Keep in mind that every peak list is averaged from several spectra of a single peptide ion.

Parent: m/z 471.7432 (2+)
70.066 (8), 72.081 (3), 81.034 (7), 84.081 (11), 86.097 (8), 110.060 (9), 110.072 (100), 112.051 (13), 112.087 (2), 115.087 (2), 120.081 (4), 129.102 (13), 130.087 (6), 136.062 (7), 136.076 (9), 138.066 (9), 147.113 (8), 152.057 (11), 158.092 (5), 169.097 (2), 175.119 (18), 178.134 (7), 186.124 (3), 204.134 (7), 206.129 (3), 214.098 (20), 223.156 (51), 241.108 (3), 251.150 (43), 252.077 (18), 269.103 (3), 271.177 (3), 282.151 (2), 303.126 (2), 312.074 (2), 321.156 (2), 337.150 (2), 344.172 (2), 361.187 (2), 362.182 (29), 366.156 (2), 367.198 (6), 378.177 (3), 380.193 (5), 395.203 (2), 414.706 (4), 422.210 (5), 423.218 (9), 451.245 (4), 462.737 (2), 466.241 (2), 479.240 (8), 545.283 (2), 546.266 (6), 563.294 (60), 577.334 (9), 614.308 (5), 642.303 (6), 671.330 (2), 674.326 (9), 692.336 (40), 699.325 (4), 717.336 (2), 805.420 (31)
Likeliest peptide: HLEPAGYR
Match confidence: 0.99
Modified residues: none
Molecular formula: C42H63N13O12
Calculated mass: 941.4719 Da
Intensity explained: 64%
Peak assignments: immonium H at 110.072; y5 at 563.294; a2 at 223.156; b2 at 251.150; y6 at 692.336; y7 at 805.420; b3-H2O at 362.182; y1 at 175.119; immonium Y at 136.076; y6-H2O at 674.326; immonium P at 70.066; immonium L/I at 86.097; y5-NH3 at 546.266; b3 at 380.193; y1-NH3 at 158.092; y3-NH3 at 378.177; immonium R-NH3 at 112.087; y4 at 466.241; y5++ at 282.151; y2-NH3 at 321.156; parent-H2O++ at 462.737; int. PA at 169.097; y3 at 395.203

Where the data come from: The sample is from Escherichia coli. The fragments were produced by HCD.